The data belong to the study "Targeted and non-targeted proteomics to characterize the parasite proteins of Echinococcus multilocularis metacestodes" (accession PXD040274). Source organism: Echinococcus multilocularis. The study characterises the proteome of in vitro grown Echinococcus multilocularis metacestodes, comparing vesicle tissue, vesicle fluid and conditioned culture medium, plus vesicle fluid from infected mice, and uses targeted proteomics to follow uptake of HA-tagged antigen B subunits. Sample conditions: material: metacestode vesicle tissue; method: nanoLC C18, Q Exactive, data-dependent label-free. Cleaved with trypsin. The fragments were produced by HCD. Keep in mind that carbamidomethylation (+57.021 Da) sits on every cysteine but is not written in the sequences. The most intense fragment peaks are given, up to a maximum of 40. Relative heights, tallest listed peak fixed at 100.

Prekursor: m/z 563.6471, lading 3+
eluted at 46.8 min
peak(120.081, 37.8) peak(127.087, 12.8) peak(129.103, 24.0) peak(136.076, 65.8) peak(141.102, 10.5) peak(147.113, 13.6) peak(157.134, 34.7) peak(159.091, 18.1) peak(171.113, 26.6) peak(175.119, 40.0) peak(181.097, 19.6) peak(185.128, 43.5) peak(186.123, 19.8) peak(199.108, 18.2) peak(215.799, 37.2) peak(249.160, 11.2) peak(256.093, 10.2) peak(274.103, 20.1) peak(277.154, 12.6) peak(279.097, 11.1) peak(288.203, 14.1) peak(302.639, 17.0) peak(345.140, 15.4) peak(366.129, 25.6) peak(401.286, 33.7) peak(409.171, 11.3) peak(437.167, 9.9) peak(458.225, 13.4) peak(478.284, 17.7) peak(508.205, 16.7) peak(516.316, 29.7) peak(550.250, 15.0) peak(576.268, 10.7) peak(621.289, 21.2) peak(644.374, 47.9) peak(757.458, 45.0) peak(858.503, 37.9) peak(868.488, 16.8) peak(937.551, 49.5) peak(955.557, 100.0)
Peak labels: 175.119 (y1 +R) | 288.203 (y2 +L) | 401.286 (y3 +I) | 516.316 (y4 +D) | 644.374 (y5 +Q) | 757.458 (y6 +L) | 858.503 (y7 +T) | 955.557 (y8 +P) | 478.284 (y8²⁺) | 185.128 (b2 +IA) | 458.225 (b5 +ASD) | 621.289 (b6 +Y) | 937.551 (y8-H2O) | 157.134 (a2) | 171.113 (int(PT-CO)) | 181.097 (int(PT-H2O)) | 199.108 (int(PT)) | 249.160 (int(YL-CO)) | 256.093 (int(ASD-H2O)) | 274.103 (int(ASD)) | 277.154 (int(YL)) | 279.097 (int(DY)) | 345.140 (int(AASD)) | 366.129 (int(SDY)) | 437.167 (int(ASDY)) | 136.076 (immonium Y)
Rank 1: IAASDYLPTLQDILR - very high
Modifications: none
Calculated monoisotopic mass: 1687.9145 Da
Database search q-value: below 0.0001
Species: Echinococcus multilocularis
Precursor neutral mass: 1687.919 Da
Order taken from the database: I1-A2, A3-D5